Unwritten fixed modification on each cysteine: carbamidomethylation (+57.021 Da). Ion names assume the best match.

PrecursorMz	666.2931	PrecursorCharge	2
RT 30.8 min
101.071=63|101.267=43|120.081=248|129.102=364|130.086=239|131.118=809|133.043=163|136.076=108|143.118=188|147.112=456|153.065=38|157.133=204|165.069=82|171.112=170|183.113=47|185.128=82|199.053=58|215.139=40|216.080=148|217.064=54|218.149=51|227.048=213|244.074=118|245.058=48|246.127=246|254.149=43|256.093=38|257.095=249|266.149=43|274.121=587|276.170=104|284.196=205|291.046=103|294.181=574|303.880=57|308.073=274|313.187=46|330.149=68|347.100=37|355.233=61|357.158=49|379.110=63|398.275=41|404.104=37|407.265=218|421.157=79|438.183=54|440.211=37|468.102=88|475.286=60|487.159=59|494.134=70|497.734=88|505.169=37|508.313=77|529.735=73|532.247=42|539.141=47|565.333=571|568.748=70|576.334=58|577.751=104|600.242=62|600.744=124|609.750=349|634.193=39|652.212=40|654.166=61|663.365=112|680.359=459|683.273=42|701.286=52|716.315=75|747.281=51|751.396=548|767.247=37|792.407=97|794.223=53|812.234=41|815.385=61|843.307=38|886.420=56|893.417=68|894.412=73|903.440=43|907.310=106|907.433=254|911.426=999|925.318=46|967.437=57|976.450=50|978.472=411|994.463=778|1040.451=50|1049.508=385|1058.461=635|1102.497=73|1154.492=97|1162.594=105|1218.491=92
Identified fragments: 147.112 is y1; 294.181 is y2; 407.265 is y3; 508.313 is y4; 565.333 is y5; 680.359 is y6; 751.396 is y7; 911.426 is y8; 1058.461 is y9; 529.735 is y9++; 1218.491 is y10; 609.750 is y10++; 274.121 is b2; 421.157 is b3; 767.247 is b6; 925.318 is b8; 129.102 is y1-H2O; 130.086 is y1-NH3; 276.170 is y2-H2O; 893.417 is y8-H2O; 994.463 is y9-CH4SO; 1040.451 is y9-H2O; 497.734 is y9-CH4SO++; 1154.492 is y10-CH4SO; 577.751 is y10-CH4SO++; 600.744 is y10-H2O++; 357.158 is b3-CH4SO; 907.310 is b8-H2O; 246.127 is a2; 215.139 is int TL; 308.073 is int CM[Oxidation]; 347.100 is int CAD; 379.110 is int M[Oxidation]CA; 468.102 is int CM[Oxidation]C; 494.134 is int M[Oxidation]CAD; 539.141 is int CM[Oxidation]CA; 120.081 is immonium F; 133.043 is immonium C(cam)
Candidates:
1) LCM[Oxidation]CADGTLFK: 0.99
Precursor mass error: -0.2 ppm; Share of listed intensity explained: 60%; Cleavages seen: 10 of 10; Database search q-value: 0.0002; Measured neutral mass: 1330.572 Da
Further peaks fit a co-eluting peptide: GILAADESTGSIAK, charge 2, m/z 666.85; its peaks: 171.112 is b2; 218.149 is y2; 284.196 is b3; 355.233 is b4; 475.286 is y5; 576.334 is y6; 663.365 is y7; 792.407 is y8; 907.433 is y9; 978.472 is y10; 1049.508 is y11; 1162.594 is y12

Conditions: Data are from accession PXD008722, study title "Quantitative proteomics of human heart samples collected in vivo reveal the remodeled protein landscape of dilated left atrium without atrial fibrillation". The sample derives from Homo sapiens. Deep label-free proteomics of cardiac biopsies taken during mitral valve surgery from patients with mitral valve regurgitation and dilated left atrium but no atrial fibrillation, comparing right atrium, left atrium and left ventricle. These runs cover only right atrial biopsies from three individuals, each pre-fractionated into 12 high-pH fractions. Sample conditions: material: right atrium biopsy; clinical group: mitral valve regurgitation; fraction: 11. Protease: trypsin. Peptides were fragmented with HCD and the spectra were recorded on Q Exactive.